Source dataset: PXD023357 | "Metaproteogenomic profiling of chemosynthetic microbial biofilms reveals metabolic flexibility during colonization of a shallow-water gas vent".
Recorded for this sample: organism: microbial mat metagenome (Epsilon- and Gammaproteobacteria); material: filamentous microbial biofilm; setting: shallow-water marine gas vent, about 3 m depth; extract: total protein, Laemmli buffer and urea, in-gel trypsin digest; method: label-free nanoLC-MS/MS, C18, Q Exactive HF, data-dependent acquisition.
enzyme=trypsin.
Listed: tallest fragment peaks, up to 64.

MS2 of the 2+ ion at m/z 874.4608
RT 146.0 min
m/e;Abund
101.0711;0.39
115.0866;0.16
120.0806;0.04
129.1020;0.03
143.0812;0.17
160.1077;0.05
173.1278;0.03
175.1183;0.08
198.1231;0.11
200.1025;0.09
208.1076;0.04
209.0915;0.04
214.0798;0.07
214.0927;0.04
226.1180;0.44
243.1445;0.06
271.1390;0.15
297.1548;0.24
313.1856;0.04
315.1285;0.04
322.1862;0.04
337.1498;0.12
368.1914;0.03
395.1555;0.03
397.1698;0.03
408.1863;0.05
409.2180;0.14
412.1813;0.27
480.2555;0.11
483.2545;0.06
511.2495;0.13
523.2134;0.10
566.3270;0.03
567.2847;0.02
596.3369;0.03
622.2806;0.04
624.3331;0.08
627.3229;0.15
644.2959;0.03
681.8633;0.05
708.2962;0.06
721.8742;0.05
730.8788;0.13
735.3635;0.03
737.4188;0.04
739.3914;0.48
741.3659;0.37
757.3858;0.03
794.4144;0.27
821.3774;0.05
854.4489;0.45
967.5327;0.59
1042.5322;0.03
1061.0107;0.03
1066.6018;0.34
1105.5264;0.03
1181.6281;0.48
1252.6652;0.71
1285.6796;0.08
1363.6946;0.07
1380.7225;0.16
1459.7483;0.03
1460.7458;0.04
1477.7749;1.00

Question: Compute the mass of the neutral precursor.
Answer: 1746.907 Da [(m/z − 1.00728) × 2].

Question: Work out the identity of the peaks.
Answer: y1 +R = 175.1183; y2 +F = 322.1862; y3 +S = 409.2180; y4 +A = 480.2555; y5 +F = 627.3229; y6 +N = 741.3659; y7 +L = 854.4489; y8 +L = 967.5327; y9 +V = 1066.6018; y10 +D = 1181.6281; y11 +A = 1252.6652; y12 +Q = 1380.7225; y13 +P = 1477.7749; y13 2+ = 739.3914; b2 +AA = 143.0812; b3 +Q = 271.1390; b4 +P = 368.1914; b6 +QA = 567.2847; y12-NH3 = 1363.6946; y12-H2O 2+ = 681.8633; y13-NH3 = 1460.7458; y13-NH3 2+ = 730.8788; y14-H2O 2+ = 794.4144; a2 = 115.0866; a3 = 243.1445; int(QP-CO) = 198.1231; int(AQ) = 200.1025; int(QP) = 226.1180; int(AQP) = 297.1548; int(QAD) = 315.1285; int(PQAD) = 412.1813; int(PQADV) = 511.2495; int(PQADVL) = 624.3331; immonium Q = 101.0711; immonium F = 120.0806

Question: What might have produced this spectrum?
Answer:
1. AAQPQADVLLNFASFR, 0.99